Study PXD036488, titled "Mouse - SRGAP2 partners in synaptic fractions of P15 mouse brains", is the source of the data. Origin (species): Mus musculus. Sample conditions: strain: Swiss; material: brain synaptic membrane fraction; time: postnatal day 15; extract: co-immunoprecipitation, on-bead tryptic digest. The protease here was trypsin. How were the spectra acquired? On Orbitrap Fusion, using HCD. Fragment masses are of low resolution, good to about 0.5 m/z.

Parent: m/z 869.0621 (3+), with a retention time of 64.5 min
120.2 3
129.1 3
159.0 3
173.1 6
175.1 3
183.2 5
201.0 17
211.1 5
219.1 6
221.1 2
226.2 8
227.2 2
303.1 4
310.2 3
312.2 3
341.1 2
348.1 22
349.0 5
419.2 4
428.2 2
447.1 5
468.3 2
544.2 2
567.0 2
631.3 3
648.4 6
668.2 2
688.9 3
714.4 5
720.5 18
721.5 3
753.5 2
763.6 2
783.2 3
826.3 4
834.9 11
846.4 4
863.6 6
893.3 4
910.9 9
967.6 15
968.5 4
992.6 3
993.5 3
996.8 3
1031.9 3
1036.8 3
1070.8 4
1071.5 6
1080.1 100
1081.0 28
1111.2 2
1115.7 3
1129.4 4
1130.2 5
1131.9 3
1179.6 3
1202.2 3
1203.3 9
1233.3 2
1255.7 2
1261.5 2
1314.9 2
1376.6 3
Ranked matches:
#1 AEFVPQLEAEDDTSYFDTRSER - confident, 99%
Elemental formula: C112H165N29O43; Monoisotopic mass: 2604.1616 Da; Mass error: +1.1 ppm; Explained intensity: 56%; Bond coverage: 11 of 21; Protein match: Microtubule-associated serine/threonine-protein kinase 3 (Mast3, Q3U214); Organism: Mus musculus; Order not fixed by the main ion series: A1-E2, A9-D11, T13-D17, T18-E21
Matched peaks:
120.2 3 ?
129.1 3 ?
159.0 3 ?
173.1 6 a(2)
175.1 3 y(1)
183.2 5 ?
201.0 17 b(2)
211.1 5 ?
219.1 6 ?
221.1 2 ?
226.2 8 ?
227.2 2 ?
303.1 4 ?
310.2 3 ?
312.2 3 ?
341.1 2 ?
348.1 22 b(3)
349.0 5 ?
419.2 4 a(4)
428.2 2 ?
447.1 5 b(4)
468.3 2 ?
544.2 2 b(5)
567.0 2 ?
631.3 3 ?
648.4 6 y(5)
668.2 2 ?
688.9 3 y(11)++
714.4 5 ?
720.5 18 y(18)+++
721.5 3 ?
753.5 2 ?
763.6 2 ?
783.2 3 ?
826.3 4 ?
834.9 11 ?
846.4 4 y(14)++
863.6 6 ?
893.3 4 ?
910.9 9 y(15)++
967.6 15 y(16)++
968.5 4 ?
992.6 3 ?
993.5 3 ?
996.8 3 ?
1031.9 3 ?
1036.8 3 ?
1070.8 4 ?
1071.5 6 ?
1080.1 100 y(18)++
1081.0 28 ?
1111.2 2 ?
1115.7 3 ?
1129.4 4 y(19)++
1130.2 5 ?
1131.9 3 ?
1179.6 3 ?
1202.2 3 ?
1203.3 9 y(20)++
1233.3 2 ?
1255.7 2 ?
1261.5 2 y(10)
1314.9 2 ?
1376.6 3 y(11)